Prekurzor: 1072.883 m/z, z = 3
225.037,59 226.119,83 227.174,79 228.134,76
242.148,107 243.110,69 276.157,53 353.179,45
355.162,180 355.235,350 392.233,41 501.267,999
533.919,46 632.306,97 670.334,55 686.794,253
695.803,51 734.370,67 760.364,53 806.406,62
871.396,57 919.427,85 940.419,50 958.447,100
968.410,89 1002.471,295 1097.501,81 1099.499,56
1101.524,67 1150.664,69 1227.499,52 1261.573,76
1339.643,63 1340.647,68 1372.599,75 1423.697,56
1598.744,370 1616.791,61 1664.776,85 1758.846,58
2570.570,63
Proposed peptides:
1. LLQIAGISPHGNALGASMQQQVNQQMPQEK (prob. 90%)
Modifications: none; Elemental formula: C136H226N42O44S2; Monoisotopic mass: 3215.6180 Da; Share of listed intensity explained: 62%; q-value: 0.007; Protein's organism: Mus musculus; Measured neutral mass: 3215.627 Da; Stretches of unproven order: I4-A5, G6-Q21, N23-Q24, P27-Q28, E29-K30
Fragment matches: 226.12 (PQ internal); 227.17 (b2); 228.13 (QV internal); 242.15 (LQ internal); 243.11 (NQ internal); 276.16 (y2); 355.16 (PQE internal); 355.24 (b3); 501.27 (y4); 632.31 (y5); 760.36 (y6); 871.40 (y7-17); 1002.47 (y8); 1101.52 (y9); 1339.64 (y25^2); 1598.74 (y13-18)

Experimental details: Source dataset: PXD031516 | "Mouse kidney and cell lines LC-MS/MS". The sample under study is from Mus musculus. Sample details: genotype: wild type. For digestion, trypsin was used. Frag. method: HCD.